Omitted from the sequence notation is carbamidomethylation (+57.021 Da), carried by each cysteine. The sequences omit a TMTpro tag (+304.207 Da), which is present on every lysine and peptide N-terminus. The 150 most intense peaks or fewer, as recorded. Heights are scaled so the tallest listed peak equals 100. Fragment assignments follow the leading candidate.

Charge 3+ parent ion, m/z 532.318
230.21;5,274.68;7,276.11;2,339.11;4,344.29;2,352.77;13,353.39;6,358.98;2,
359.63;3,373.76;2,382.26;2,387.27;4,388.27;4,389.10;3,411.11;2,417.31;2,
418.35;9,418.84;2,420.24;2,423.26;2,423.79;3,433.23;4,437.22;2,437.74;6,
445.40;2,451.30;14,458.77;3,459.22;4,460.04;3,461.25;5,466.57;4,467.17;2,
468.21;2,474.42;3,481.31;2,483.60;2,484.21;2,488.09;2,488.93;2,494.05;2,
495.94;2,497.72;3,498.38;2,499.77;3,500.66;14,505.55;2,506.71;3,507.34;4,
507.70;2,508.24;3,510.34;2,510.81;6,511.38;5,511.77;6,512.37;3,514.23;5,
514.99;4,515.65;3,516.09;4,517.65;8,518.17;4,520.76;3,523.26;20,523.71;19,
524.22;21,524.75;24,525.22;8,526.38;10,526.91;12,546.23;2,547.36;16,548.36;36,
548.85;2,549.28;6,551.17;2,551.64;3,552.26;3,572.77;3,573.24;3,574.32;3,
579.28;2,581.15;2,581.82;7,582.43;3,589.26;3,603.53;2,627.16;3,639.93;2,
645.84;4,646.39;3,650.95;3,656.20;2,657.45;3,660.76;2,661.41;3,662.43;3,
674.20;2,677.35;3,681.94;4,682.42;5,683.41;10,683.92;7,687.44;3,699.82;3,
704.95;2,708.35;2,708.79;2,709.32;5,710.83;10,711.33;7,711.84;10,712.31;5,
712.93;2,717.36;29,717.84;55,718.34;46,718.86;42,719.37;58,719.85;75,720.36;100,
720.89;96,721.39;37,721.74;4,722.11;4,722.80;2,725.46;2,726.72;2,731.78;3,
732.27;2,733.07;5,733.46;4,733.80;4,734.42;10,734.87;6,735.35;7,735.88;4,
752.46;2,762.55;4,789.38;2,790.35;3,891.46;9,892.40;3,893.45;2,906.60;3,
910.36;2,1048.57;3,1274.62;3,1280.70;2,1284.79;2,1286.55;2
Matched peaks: 548.36 [y2]; 524.22 [b6²⁺]; 547.36 [b2]; 451.30 [y1]; 352.77 [y3²⁺]; 526.38 [precursor-H2O³⁺]; 891.46 [b5]; 418.35 [b1]; 762.55 [b4]; 1048.57 [y6]; 661.41 [b3]; 892.40 [b5 isotope]
Candidate peptides: {"LENTERPK": 0.90}
PTMs: only the fixed ones | Monoisotopic mass: 1593.9336 Da | Bond coverage: 7 of 7 | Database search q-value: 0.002 | Protein match: WD repeat and coiled-coil-containing protein (WDCP, Q9H6R7) | Protein positions: 382-389 | Order taken from the database: none

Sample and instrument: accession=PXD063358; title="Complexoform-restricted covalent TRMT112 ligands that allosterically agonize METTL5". organism=Homo sapiens. Sample conditions: strain: Ramos; material: cells; extract: streptavidin enrichment of probe-labelled proteins (protein-directed ABPP); method: TMT multiplex, MS3, Orbitrap; multiplexed conditions: DMSO or competitors FWG-1A, FWG-1B, FWG-2A, FWG-2B (50 µM, 3 h) followed by alkyne probes FWG-3A, FWG-3B, FWG-4A, FWG-4B (10 µM, 1 h); fraction: 06. Cleaved with trypsin. Fragmentation by CID. The fragment scans are low resolution (about ±0.5 m/z).